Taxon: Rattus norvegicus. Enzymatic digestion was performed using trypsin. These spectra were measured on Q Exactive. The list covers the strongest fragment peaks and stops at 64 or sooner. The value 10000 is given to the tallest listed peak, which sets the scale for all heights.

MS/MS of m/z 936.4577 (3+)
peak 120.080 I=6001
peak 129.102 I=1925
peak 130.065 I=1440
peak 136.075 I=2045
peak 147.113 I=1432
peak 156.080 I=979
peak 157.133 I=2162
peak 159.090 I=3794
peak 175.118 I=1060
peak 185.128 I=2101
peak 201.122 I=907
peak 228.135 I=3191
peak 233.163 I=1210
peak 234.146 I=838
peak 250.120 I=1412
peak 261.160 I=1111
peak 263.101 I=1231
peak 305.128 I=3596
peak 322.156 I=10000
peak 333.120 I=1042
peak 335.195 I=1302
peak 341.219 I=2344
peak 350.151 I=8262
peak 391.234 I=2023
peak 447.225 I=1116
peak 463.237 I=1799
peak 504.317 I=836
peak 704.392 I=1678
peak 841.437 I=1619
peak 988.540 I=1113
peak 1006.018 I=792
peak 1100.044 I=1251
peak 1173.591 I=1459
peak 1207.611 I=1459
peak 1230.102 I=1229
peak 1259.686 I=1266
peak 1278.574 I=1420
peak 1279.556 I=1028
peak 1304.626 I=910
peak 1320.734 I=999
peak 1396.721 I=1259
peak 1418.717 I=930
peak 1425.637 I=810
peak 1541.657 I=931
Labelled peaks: y(1) at 147.11, y(2) at 234.15, y(3) at 335.20, y(7) at 704.39, y(8) at 841.44, y(9) at 988.54, y(12) at 1259.69, y(13) at 1396.72, b(2) at 350.15, b(3) at 463.24, y(1)-H2O at 129.10, a(2) at 322.16, internal AL-CO at 157.13, internal AL at 185.13, internal LF at 261.16, imm F at 120.08, imm Y at 136.08, imm W at 159.09
Ranking:
* WYLFGMGNEVDVHSALFHGQALTSK (0.90)
Mods: none
Share of listed intensity explained: 58%
Backbone bonds with an ion: 10 of 24
Taxon: Rattus norvegicus
Residues whose order the peaks leave open: W1-Y2, F4-V12, S14-L16, G19-L22